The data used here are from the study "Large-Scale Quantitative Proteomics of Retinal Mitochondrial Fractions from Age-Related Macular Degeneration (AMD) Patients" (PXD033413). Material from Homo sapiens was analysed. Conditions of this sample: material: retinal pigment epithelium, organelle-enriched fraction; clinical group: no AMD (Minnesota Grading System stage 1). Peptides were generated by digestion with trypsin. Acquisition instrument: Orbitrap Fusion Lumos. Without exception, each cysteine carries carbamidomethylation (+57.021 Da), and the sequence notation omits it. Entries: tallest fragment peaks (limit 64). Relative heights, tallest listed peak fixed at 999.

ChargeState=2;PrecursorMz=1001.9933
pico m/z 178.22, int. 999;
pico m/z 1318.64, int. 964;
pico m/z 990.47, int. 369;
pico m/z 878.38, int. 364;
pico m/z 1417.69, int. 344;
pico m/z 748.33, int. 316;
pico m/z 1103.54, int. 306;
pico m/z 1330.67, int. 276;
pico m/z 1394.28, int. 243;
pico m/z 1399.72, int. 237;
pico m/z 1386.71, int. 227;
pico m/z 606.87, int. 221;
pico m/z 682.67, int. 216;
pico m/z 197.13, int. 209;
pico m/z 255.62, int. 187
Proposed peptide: ELQNTVSQLLESEGWNR
Estimated confidence: strong
Lower-ranked matches: none found
Mods: none
Chemical formula: C85H135N25O31
Theoretical neutral mass: 2001.9756 Da
Matched intensity: 42%
Cleavages seen: 5 of 16
Protein: tRNA methyltransferase 10 homolog C (TRMT10C, Q7L0Y3)
Order not shown by the fragments: E1-T5, S7-Q8, L10-E11, S12-R17
Ion assignments:
ion	m/z
y6	748.33
y8	990.47
y9	1103.54
y11	1318.64
y12	1417.69